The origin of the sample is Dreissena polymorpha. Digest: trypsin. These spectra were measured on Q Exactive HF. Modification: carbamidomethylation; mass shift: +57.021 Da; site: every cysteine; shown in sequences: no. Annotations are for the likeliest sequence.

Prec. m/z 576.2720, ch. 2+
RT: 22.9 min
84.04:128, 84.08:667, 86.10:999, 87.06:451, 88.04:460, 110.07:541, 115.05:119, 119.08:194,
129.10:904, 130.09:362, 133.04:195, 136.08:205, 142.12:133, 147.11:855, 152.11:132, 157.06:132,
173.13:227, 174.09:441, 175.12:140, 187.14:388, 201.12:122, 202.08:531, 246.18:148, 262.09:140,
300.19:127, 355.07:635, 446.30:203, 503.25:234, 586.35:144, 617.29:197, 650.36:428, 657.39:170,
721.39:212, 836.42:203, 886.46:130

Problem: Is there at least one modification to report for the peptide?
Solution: Yes. Modification(s): oxidation on M7.

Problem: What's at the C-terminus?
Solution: K, lysine.

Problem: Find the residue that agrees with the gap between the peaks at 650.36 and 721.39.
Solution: The peaks are 71.03 apart, matching alanine (A) with residue mass 71.04.

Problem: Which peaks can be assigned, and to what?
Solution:
147.11	y1
246.18	y2
446.30	y4
650.36	y6
721.39	y7
836.42	y8
202.08	b2
129.10	y1-H2O
130.09	y1-NH3
586.35	y6-CH4SO
657.39	y7-CH4SO
87.06	a1
174.09	a2
173.13	internal SI-CO
201.12	internal SI
300.19	internal SIV
84.08	imm(K-NH3)
86.10	imm(L/I)
88.04	imm(D)

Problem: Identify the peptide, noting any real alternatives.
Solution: NSNDAGM(ox)SIVK
Confidence in the match: 99%
Lower-ranked matches: n/a

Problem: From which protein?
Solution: NTR domain-containing protein (DPMN_153652, A0A9D4FQB4), residues 504 to 514.